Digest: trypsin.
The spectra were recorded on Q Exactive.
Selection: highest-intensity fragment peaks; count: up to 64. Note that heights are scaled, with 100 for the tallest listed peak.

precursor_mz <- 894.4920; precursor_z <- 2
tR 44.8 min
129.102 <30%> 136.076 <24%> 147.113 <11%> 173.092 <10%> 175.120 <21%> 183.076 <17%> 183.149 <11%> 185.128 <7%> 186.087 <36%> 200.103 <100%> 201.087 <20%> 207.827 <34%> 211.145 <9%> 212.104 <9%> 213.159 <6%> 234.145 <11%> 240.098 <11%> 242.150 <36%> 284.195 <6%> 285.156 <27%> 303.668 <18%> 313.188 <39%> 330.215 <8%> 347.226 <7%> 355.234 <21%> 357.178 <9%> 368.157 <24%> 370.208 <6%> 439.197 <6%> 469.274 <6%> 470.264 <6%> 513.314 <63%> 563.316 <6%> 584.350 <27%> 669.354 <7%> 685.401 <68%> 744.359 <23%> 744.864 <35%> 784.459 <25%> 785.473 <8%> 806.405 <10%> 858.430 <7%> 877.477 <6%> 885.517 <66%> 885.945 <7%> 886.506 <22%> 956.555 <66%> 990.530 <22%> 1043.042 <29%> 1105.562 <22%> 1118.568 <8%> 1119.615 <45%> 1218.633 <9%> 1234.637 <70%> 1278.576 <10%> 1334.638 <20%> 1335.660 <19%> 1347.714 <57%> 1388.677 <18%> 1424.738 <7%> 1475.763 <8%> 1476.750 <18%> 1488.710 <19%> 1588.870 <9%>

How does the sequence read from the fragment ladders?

The precursor appears at m/z 894.4920 with charge 2+; its neutral mass is 1786.969 Da.

y ladder, read from the C-terminal end, beginning with water plus a proton (19.018):
y1 175.120: +156.102 = R
y(n) 513.314: +338.194 = an unread stretch
y(n) 584.350: +71.036 = A
y(n) 685.401: +101.051 = T
y(n) 784.459: +99.058 = V
y(n) 885.517: +101.058 = T
y(n) 956.555: +71.038 = A
y(n) 1119.615: +163.060 = Y
y(n) 1234.637: +115.022 = D
y(n) 1347.714: +113.077 = L/I
y(n) 1475.763: +128.049 = Q
Delta mass, final y ion to intact peptide (MH+): 312.21 = a mass that would fit R + R

From a start of one proton (1.007), the b ions read from the N-terminal end:
b2 200.103: +199.096 = a gap that may be A + Q (this step gives no order)
b3 313.188: +113.085 = L/I
b(n) 669.354: +356.166 = an unread stretch

What the steps support is [gap 199.096]LQLDYATVTA[gap 338.194]R; they leave the rest open. L = Leu or Ile.

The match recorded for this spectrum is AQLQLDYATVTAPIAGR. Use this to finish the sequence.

199.096 Da is AQ, whose residues add up to 199.096.
338.194 Da is PIAG, whose residues add up to 338.195.
Calculated mass 1786.958 Da; observed 1786.969 Da.

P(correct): 99%
Peak identities: y1 175.120 | y5 513.314 | y6 584.350 | y7 685.401 | y8 784.459 | y9 885.517 | y10 956.555 | y11 1119.615 | y12 1234.637 | y13 1347.714 | y14 1475.763 | y15 1588.870 | b2 200.103 | b3 313.188 | b6 669.354 | y10-17^2 470.264 | b2-17 183.076 | internal AT 173.092 | internal PI-28 183.149 | internal IA 185.128 | internal PI 211.145 | internal QL 242.150 | internal LQL 355.234 | internal QLD 357.178 | internal QLQ 370.208 | immonium Y 136.076